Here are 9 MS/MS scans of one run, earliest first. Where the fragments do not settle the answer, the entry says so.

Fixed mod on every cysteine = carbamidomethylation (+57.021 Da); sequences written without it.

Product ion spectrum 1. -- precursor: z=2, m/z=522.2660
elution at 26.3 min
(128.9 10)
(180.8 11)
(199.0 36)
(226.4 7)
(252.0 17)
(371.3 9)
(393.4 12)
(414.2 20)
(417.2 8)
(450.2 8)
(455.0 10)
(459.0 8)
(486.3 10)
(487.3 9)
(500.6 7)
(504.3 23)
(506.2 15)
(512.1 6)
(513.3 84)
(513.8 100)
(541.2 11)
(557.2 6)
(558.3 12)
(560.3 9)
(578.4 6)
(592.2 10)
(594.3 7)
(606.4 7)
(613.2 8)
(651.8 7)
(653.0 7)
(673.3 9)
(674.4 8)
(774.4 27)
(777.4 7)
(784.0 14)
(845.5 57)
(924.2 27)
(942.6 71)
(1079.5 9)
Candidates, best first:
1. TPATDASGPVK | 0.99
Species: Desulfonema magnum | Residues the ladder does not order: S7-K11
Annotation: b2 = 199.0, b3-H2O = 252.0, b4 = 371.3, b5 = 486.3, p-H2O 2+ = 513.3, b6 = 557.2, y6 = 558.3, y7 = 673.3, y8 = 774.4, y9 = 845.5, y10 = 942.6

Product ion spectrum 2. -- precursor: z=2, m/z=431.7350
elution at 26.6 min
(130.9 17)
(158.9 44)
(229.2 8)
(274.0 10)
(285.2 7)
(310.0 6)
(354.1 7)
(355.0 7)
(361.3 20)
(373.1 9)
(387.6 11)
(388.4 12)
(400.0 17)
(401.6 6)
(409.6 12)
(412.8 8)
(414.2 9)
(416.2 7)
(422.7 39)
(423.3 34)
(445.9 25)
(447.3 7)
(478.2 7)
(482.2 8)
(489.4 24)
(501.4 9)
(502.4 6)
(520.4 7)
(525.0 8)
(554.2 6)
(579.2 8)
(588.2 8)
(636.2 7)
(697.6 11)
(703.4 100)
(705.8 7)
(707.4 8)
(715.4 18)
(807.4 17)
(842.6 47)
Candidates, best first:
1. SADVQTLK as its M+1 isotope | 0.99
Species: Desulfonema magnum | Residues the ladder does not order: T6-L7
Annotation: a2 = 130.9, b2 = 158.9, b3 = 274.0, b4-H2O = 355.0, y3 = 361.3, b4 = 373.1, y7 2+ = 387.6, p-H2O 2+ = 422.7, y4 = 489.4, b5 = 501.4, y5 = 588.2, y6 = 703.4, b7 = 715.4

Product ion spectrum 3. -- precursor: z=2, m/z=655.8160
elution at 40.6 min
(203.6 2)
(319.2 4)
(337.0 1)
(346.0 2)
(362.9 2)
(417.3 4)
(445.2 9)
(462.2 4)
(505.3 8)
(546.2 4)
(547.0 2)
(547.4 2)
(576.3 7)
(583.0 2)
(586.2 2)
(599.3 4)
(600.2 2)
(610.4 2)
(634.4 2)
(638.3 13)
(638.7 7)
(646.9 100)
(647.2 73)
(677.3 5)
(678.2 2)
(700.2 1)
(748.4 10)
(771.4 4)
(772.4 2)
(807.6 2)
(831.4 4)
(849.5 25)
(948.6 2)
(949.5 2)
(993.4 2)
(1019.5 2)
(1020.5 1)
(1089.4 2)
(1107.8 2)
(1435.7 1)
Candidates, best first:
1. QYAVTATAGEN(+0.98)GK | 0.95
Species: Desulfonema magnum | Residues the ladder does not order: Q1-Y2, G9-E10, N11-K13
Annotation: y3 = 319.2, b3-NH3 = 346.0, b4-NH3 = 445.2, b4 = 462.2, y5 = 505.3, b5-NH3 = 546.2, y6 = 576.3, b6 = 634.4, p-H2O 2+ = 646.9, y7 = 677.3, y7 isotope = 678.2, y8 = 748.4, y9-H2O = 831.4, y9 = 849.5, y10 = 948.6, y10 isotope = 949.5, y11 = 1019.5, y11 isotope = 1020.5

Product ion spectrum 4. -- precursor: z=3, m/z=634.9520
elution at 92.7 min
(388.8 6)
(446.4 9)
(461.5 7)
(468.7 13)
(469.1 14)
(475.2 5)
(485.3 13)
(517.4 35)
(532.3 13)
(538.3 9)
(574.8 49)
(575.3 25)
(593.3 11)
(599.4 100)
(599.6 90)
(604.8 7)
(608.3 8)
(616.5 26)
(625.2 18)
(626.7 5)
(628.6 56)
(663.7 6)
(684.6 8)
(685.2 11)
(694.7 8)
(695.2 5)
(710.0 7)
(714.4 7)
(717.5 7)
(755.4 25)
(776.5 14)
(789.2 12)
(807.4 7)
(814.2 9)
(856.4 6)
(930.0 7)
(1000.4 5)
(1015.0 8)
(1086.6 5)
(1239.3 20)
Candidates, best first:
1. FKFDGCPN(+0.98)CCVASIAR | 0.90
2. FKFDGCPNCCVASIAR as its M+1 isotope | 0.05
Deamidation and a 13C precursor both add about 1 Da.
Species: Desulfonema magnum | Residues the ladder does not order: F1-K2, F3-D4, G5-C6, P7-N8, S13-R16
Annotation for the leading candidate: y7 2+ = 388.8, y4 = 446.4, y8 2+ = 469.1, b8-H2O 2+ = 475.2, y5 = 517.4, b4 = 538.3, y10 2+ = 574.8, y6-NH3 = 599.4, y6 = 616.5, b6 = 755.4, y7 = 776.5, y14 2+ = 814.2

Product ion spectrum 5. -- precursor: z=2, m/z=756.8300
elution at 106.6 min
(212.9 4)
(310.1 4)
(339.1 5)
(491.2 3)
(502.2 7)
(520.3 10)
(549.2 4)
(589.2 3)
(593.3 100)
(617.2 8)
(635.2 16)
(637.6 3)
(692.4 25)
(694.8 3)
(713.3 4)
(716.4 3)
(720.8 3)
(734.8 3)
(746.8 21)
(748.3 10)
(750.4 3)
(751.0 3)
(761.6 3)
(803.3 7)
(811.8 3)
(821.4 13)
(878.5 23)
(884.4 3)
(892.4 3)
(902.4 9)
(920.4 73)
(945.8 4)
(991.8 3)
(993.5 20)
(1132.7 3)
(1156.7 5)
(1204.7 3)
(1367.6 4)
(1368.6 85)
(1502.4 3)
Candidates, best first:
1. SGPDYDWVPDAYK | 0.99
Species: Desulfonema magnum | Residues the ladder does not order: P3-D4, P9-K13
Annotation: b4-H2O = 339.1, b5-H2O = 502.2, b5 = 520.3, y5 = 593.3, b6-H2O = 617.2, b6 = 635.2, y6 = 692.4, y12 2+ = 713.3, b7-H2O = 803.3, b7 = 821.4, y7 = 878.5, a8 = 892.4, b8-H2O = 902.4, b8 = 920.4, y8 = 993.5, y9 = 1156.7, y11 = 1368.6

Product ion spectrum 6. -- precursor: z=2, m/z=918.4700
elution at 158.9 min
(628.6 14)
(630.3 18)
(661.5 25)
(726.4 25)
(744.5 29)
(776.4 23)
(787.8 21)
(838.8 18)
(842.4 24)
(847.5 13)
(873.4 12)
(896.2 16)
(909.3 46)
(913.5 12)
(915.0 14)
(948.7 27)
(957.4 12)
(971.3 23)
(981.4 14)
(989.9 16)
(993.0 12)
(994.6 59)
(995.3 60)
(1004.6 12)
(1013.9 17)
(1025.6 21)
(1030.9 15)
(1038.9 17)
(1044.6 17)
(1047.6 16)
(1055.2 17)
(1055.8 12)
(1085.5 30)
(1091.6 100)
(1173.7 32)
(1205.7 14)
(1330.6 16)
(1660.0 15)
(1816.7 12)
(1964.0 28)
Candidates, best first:
1. IFVGAAANPFADPFEIR as its M+1 isotope | 0.90
Species: Desulfonema magnum | Residues the ladder does not order: I1-A7, P13-R17
Annotation: y5 = 661.5, b8-H2O = 726.4, b8 = 744.5, y6 = 776.4, y7 = 847.5, p-H2O 2+ = 909.3, y8 = 994.6, y9 = 1091.6, y10 = 1205.7

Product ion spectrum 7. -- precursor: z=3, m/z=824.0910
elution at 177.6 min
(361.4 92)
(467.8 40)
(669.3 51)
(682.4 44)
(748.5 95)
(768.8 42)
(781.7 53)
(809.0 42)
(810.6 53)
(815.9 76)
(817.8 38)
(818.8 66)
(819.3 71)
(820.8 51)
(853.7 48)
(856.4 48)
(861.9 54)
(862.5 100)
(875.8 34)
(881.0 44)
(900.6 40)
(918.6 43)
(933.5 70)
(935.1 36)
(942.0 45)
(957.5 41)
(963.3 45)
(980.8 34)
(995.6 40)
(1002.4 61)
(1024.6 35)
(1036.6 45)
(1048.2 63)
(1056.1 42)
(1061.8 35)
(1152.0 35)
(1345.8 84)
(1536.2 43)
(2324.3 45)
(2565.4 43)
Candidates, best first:
1. AGIGVSALVDELPNEAWCNLTLK | 0.90
Species: Desulfonema magnum | Residues the ladder does not order: A1-L12, P13-N14, E15-A16, N19-L20, T21-L22
Annotation: y3 = 361.4, y7 2+ = 467.8, b14 2+ = 669.3, y6 = 748.5, b17 2+ = 861.9, b18 2+ = 942.0, y11 = 1345.8, b22 = 2324.3

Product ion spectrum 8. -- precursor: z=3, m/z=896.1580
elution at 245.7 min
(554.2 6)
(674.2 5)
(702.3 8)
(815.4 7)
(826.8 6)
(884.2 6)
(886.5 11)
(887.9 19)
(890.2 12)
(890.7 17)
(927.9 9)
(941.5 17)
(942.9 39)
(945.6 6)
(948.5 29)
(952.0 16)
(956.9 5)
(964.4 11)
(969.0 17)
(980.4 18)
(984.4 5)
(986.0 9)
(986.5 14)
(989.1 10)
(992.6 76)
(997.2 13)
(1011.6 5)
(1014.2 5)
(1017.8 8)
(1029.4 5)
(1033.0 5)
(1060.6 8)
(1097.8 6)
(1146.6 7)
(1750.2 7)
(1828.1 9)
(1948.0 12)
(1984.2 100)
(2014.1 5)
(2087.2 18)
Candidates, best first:
1. APIFQVADVGVVADILEFVPELSEK as its M+1 isotope | 0.60
2. another sequence or form | 0.40
Annotation: y6 = 702.3, p-H2O 3+ = 890.2, b9 = 941.5, b18 2+ = 942.9, y8 = 948.5, y18 2+ = 980.4, b19 2+ = 992.6, y9-NH3 = 1060.6, b11 = 1097.8, b19 = 1984.2

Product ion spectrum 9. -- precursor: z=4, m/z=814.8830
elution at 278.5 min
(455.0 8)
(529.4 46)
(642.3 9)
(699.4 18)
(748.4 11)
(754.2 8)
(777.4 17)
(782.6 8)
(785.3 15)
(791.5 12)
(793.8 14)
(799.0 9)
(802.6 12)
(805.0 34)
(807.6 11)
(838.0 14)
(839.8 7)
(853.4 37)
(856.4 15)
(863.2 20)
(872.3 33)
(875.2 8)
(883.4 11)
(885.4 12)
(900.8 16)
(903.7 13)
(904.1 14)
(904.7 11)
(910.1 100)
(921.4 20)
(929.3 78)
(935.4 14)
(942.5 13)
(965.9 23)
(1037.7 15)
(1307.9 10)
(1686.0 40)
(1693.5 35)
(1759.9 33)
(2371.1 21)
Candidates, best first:
1. EDLIFDLGCHVDDSVHLFEEWGLPVWK as its M+1 isotope | 0.90
Residues the ladder does not order: E1-I4, F5-G8, C9-D12, D13-E19, V25-K27
Annotation: y4 = 529.4, y5 = 642.3, y6 = 699.4, b19 3+ = 748.4, y19 3+ or b20-H2O 3+ = 785.3, b20 3+ = 791.5, b21 3+ = 853.4, b22 3+ = 872.3, y7 or b8-H2O = 885.4, b8 = 903.7, b23-H2O 3+ = 904.1, b23 3+ = 910.1, y15 2+ = 921.4, y23 3+ = 929.3, b24 3+ = 942.5, b22 2+ = 1307.9, b20 = 2371.1

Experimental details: Sample: Desulfonema magnum str. Montpellier. Recorded for this sample: material: cells; medium: propionate; extract: whole-cell lysate, in-solution tryptic digest (shotgun). Protease used: trypsin. The mass spectrometer used for acquisition was Bruker Daltonics amaZon series. Low-resolution MS/MS; allow 0.5 m/z on fragment masses.